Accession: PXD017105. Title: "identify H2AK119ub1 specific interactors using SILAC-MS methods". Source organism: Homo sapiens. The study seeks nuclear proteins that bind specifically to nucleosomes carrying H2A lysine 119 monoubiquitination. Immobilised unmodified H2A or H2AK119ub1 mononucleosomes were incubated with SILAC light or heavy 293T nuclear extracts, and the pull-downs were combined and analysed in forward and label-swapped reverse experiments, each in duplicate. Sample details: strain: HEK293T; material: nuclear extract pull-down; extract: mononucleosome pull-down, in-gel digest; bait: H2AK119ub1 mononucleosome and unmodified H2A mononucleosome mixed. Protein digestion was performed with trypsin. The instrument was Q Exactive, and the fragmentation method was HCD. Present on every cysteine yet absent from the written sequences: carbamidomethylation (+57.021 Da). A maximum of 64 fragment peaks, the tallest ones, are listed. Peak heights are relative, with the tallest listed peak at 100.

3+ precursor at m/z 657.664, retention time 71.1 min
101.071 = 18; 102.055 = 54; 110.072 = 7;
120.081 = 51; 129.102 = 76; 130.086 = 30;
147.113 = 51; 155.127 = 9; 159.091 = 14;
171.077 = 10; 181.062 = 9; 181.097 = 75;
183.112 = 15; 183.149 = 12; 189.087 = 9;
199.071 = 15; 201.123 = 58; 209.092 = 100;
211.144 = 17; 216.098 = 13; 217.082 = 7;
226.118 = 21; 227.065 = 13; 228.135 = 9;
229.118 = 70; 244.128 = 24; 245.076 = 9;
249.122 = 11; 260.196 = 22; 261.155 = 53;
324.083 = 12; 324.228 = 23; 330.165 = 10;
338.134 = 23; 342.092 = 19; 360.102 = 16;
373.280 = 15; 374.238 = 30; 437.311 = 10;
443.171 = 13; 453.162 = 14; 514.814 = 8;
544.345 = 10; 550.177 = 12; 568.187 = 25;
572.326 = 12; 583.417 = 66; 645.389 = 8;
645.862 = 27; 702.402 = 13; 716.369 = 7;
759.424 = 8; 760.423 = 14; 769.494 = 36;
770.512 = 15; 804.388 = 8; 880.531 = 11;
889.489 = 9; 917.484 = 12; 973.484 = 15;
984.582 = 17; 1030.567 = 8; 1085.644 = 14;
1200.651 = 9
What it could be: {"(pyro)-QPEDDLFDRLNTGILNK": 0.99}
Modifications: cyclisation to pyroglutamate on the N-terminus
Formula: C86H135N23O30
Theoretical neutral mass: 1969.9745 Da
Organism: Homo sapiens
Measured neutral mass: 1969.970 Da
Residues the ladder does not order: Q1-P2, R9-N11, G13-I14
Peak assignments: {"147.113": "y1+", "261.155": "y2+", "374.238": "y3+", "544.345": "y5+", "645.389": "y6+", "514.814": "y9++", "572.326": "y10++", "645.862": "y11++", "702.402": "y12++", "209.092": "b2+", "338.134": "b3+", "453.162": "b4+", "568.187": "b5+", "129.102": "y1-H2O+", "130.086": "y1-NH3+", "244.128": "y2-NH3+", "550.177": "b5-H2O+", "181.097": "a2+", "201.123": "DL-CO internal", "216.098": "NT internal", "217.082": "ED-CO internal", "227.065": "ED-H2O internal", "228.135": "LN internal", "229.118": "DL internal", "245.076": "ED internal", "342.092": "EDD-H2O internal", "360.102": "EDD internal", "101.071": "immonium Q", "102.055": "immonium E", "120.081": "immonium F"}